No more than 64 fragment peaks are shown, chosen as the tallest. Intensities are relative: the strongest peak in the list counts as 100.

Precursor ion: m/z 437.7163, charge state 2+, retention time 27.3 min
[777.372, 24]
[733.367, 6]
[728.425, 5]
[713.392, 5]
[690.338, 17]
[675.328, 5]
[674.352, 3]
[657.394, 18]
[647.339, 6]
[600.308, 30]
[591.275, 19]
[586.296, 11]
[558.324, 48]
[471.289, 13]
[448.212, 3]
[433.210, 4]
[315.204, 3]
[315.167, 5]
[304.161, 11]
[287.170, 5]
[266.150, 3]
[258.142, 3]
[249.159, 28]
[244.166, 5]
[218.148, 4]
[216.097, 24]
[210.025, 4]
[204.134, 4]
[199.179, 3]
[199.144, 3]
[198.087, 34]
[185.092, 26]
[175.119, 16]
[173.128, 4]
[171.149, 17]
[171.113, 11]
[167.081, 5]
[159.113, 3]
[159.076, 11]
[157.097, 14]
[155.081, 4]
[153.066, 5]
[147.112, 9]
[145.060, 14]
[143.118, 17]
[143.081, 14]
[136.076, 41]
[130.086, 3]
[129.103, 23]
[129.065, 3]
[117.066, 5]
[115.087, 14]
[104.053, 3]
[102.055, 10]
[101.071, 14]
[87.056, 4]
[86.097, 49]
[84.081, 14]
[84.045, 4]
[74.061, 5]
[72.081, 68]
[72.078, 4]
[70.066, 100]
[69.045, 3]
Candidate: PSVSAEER, 99%
Monoisotopic mass: 873.4192 Da | Precursor mass error: -1.3 ppm | Share of listed intensity explained: 36% | Cleavages seen: 5 of 7
Identified fragments:
[777.372, 24] <y(7)>
[733.367, 6] <unknown>
[728.425, 5] <unknown>
[713.392, 5] <unknown>
[690.338, 17] <y(6)>
[675.328, 5] <unknown>
[674.352, 3] <unknown>
[657.394, 18] <unknown>
[647.339, 6] <unknown>
[600.308, 30] <unknown>
[591.275, 19] <y(5)>
[586.296, 11] <unknown>
[558.324, 48] <unknown>
[471.289, 13] <unknown>
[448.212, 3] <unknown>
[433.210, 4] <unknown>
[315.204, 3] <unknown>
[315.167, 5] <unknown>
[304.161, 11] <y(2)>
[287.170, 5] <unknown>
[266.150, 3] <b(3)-H2O>
[258.142, 3] <int VSA>
[249.159, 28] <unknown>
[244.166, 5] <unknown>
[218.148, 4] <unknown>
[216.097, 24] <unknown>
[210.025, 4] <unknown>
[204.134, 4] <unknown>
[199.179, 3] <unknown>
[199.144, 3] <unknown>
[198.087, 34] <unknown>
[185.092, 26] <b(2)>
[175.119, 16] <y(1)>
[173.128, 4] <unknown>
[171.149, 17] <unknown>
[171.113, 11] <unknown>
[167.081, 5] <b(2)-H2O>
[159.113, 3] <unknown>
[159.076, 11] <unknown>
[157.097, 14] <a(2)>
[155.081, 4] <unknown>
[153.066, 5] <unknown>
[147.112, 9] <unknown>
[145.060, 14] <unknown>
[143.118, 17] <unknown>
[143.081, 14] <unknown>
[136.076, 41] <unknown>
[130.086, 3] <unknown>
[129.103, 23] <unknown>
[129.065, 3] <unknown>
[117.066, 5] <unknown>
[115.087, 14] <unknown>
[104.053, 3] <unknown>
[102.055, 10] <imm(E)>
[101.071, 14] <unknown>
[87.056, 4] <unknown>
[86.097, 49] <unknown>
[84.081, 14] <unknown>
[84.045, 4] <imm(E-H2O)>
[74.061, 5] <unknown>
[72.081, 68] <imm(V)>
[72.078, 4] <unknown>
[70.066, 100] <imm(P)>
[69.045, 3] <unknown>

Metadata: Sample details: organism: Thalassiosira pseudonana; strain: CCMP1335; material: whole cells; treatment: zinc added (no cobalt); time: log phase; medium: EDTA-buffered trace metal seawater medium. Digested with trypsin. Spectra from Q Exactive.